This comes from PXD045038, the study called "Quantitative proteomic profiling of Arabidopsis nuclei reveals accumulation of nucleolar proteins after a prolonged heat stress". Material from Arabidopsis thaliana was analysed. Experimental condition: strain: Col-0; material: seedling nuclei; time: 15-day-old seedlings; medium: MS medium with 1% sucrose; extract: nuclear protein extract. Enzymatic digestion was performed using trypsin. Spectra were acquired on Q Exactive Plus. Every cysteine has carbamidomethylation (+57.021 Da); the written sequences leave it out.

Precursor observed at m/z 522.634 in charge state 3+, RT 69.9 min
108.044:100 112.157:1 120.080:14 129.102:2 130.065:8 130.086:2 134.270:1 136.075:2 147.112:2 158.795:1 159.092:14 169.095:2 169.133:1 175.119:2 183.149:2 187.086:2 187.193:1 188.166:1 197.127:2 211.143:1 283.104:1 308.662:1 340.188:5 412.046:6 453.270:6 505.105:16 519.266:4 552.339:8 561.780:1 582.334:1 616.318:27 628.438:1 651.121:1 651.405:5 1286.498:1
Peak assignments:
ion	m/z
y1	175.119
y4	519.266
y5	616.318
y5²⁺	308.662
b2	211.143
b3	340.188
b4	453.270
b5	552.339
b6	651.405
a2	183.149
immonium W	159.092
ID: PIELVVWLPALCR [99%]
Mods: only the fixed ones
Formula: C74H120N18O17S
Cleavages seen: 8 of 12
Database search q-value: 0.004
Order not shown by the fragments: P1-I2, W7-L8, A10-C12